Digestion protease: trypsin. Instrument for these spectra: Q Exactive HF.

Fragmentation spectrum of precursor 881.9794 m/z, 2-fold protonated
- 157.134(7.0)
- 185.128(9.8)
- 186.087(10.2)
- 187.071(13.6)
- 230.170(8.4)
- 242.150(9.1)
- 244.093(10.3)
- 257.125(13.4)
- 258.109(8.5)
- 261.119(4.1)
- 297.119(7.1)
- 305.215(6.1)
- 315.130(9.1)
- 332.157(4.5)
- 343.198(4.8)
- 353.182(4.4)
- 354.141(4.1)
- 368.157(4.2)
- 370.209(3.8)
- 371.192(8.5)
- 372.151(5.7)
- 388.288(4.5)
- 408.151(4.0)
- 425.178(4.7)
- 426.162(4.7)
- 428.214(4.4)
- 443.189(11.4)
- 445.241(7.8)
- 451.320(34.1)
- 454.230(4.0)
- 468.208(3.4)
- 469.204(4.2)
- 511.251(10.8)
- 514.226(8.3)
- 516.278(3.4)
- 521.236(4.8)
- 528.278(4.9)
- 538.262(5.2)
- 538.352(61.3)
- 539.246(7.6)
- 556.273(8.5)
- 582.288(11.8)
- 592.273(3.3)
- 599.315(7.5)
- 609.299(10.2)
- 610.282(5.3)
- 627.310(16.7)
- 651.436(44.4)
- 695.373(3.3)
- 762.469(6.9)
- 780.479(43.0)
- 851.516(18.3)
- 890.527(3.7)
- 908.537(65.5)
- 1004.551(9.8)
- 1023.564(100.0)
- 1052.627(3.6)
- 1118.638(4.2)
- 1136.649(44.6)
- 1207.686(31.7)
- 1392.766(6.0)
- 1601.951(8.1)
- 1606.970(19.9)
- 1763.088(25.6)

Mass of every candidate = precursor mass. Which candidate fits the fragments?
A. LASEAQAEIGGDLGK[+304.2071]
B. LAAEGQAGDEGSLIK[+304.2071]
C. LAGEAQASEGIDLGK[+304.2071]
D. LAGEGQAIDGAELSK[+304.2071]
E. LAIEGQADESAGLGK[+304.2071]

Answer: D (LAGEGQAIDGAELSK[+304.2071]).

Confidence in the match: secure, 99%
Assignments: 157.134 a(2), 185.128 b(2), 186.087 internal-GQ, 187.071 internal-GE, 242.150 b(3), 244.093 internal-GEG, 257.125 internal-GQA, 258.109 internal-AGE, 297.119 internal-EGQ-H2O, 305.215 cleaved tag, 315.130 internal-EGQ, 343.198 a(4), 353.182 b(4)-H2O, 370.209 internal-GQAI, 371.192 b(4), 372.151 internal-GEGQ, 428.214 b(5), 451.320 y(1), 528.278 a(6), 538.262 b(6)-H2O, 538.352 y(2), 539.246 b(6)-NH3, 556.273 b(6), 599.315 a(7), 609.299 b(7)-H2O, 610.282 b(7)-NH3, 627.310 b(7), 651.436 y(3), 762.469 y(4)-H2O, 780.479 y(4), 851.516 y(5), 890.527 y(6)-H2O, 908.537 y(6), 1023.564 y(7), 1118.638 y(8)-H2O, 1136.649 y(8), 1207.686 y(9), 1392.766 y(11)